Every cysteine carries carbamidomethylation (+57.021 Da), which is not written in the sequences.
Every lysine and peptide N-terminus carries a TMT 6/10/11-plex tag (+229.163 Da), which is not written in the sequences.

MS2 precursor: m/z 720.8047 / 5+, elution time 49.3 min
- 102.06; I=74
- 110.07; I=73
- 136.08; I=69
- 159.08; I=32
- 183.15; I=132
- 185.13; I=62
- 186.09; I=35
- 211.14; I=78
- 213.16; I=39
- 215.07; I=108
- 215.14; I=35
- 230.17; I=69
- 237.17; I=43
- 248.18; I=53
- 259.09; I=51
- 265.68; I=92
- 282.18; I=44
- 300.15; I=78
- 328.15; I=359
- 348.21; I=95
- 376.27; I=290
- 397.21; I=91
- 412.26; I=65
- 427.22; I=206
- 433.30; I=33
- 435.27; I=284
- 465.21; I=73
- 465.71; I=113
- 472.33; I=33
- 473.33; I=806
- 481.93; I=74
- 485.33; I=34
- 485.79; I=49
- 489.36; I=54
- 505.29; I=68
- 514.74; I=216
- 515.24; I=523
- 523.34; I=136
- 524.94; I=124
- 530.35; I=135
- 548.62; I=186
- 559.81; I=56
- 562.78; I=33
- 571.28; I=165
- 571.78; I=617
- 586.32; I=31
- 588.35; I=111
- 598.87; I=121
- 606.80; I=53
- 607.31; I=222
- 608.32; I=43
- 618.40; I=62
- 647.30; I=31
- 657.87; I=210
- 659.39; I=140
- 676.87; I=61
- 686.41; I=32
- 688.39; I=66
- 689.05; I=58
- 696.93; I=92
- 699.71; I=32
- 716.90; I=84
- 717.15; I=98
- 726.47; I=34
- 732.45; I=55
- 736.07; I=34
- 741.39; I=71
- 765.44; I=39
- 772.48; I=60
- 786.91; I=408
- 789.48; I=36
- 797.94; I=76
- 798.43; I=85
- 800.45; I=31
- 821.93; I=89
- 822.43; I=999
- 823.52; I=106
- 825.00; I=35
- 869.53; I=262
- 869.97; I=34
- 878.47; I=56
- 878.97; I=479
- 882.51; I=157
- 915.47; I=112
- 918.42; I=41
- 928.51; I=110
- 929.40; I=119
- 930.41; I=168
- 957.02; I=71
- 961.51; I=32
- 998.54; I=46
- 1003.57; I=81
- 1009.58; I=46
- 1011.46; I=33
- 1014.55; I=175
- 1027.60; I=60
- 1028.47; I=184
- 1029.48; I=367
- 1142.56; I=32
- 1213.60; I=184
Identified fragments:
m/z 376.27: y1
m/z 433.30: y2
m/z 530.35: y3
m/z 265.68: y3^2
m/z 726.47: y5
m/z 823.52: y6
m/z 412.26: y6^2
m/z 676.87: y10^2
m/z 741.39: y11^2
m/z 797.94: y12^2
m/z 485.33: b3
m/z 598.87: b8^2
m/z 696.93: b10^2
m/z 732.45: b11^2
m/z 789.48: b12^2
m/z 825.00: b13^2
m/z 882.51: b14^2
m/z 1003.57: b16^2
m/z 102.06: Imm-E
m/z 110.07: Imm-H
m/z 230.17: intact tag
m/z 798.43: y12^2 13C
First choice: GVVLS(-18.01)DGKPVANADLEIEFMNHPPVPGK (0.20); GVVLSD(-18.01)GKPVANADLEIEFMNHPPVPGK (0.20); anything else (0.60)
Precursor neutral mass: 3598.987 Da

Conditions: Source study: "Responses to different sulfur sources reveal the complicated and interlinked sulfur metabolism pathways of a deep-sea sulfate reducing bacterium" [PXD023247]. The sample was prepared from Oceanidesulfovibrio marinus. Experimental condition: run type: fraction series; strain: CS1; material: cells. Digestion enzyme: trypsin. Spectra were recorded on Q Exactive Plus using HCD fragmentation.